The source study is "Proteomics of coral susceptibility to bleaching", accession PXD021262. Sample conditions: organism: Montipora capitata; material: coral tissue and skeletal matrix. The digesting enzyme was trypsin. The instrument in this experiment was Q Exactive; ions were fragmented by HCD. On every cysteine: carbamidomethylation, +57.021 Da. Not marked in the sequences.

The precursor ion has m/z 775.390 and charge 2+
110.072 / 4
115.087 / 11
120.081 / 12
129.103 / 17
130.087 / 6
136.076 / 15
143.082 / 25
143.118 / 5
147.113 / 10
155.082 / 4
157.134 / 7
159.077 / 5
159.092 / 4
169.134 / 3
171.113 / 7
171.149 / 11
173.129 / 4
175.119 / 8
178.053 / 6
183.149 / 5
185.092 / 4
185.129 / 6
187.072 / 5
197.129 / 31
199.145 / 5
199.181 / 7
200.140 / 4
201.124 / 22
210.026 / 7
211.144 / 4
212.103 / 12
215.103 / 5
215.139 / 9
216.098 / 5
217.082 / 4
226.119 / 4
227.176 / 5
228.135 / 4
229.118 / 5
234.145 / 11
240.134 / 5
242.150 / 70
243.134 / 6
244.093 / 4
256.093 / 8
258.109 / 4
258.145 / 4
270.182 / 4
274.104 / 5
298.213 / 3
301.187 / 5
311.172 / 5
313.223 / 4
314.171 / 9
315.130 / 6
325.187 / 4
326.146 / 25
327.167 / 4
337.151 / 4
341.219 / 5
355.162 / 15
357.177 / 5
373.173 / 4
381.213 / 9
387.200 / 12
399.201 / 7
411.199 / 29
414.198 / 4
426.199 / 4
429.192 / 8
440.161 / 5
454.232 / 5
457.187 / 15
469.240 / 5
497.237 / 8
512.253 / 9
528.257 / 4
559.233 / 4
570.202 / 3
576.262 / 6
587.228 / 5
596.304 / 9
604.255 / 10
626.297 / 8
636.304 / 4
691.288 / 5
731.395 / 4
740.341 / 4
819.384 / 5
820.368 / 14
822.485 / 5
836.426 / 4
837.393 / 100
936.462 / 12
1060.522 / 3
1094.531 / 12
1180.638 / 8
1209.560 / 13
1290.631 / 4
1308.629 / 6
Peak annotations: {"a2": 115.087, "imm F": 120.081, "y1-H2O": 129.103, "y1-NH3": 130.087, "b2": 143.082, "y1": 147.113, "y2": 234.145, "GTV-H2O internal": 240.134, "b3": 242.150, "DGT-H2O internal": 256.093, "GTV internal": 258.145, "AVV internal": 270.182, "DGT internal": 274.104, "VPN internal": 311.172, "a4": 313.223, "VVD internal": 314.171, "PNN internal": 326.146, "b4": 341.219, "VDGT internal": 373.173, "y3": 381.213, "PNNM internal": 457.187, "y4": 512.253, "b7-H2O": 596.304, "PNNMF internal": 604.255, "y5": 626.297, "PNNMFS internal": 691.288, "y6": 740.341, "y7-H2O": 819.384, "y7-NH3": 820.368, "y7": 837.393, "y8": 936.462, "y10": 1094.531, "y11": 1209.560, "y12": 1308.629}
Putative peptide: AAVVDGTVPNNMFSK
How sure: almost certain
PTMs: none
Elemental formula: C67H108N18O22S
Theoretical neutral mass: 1548.7606 Da
Explained intensity: 52%
Residues whose order the peaks leave open: G6-T7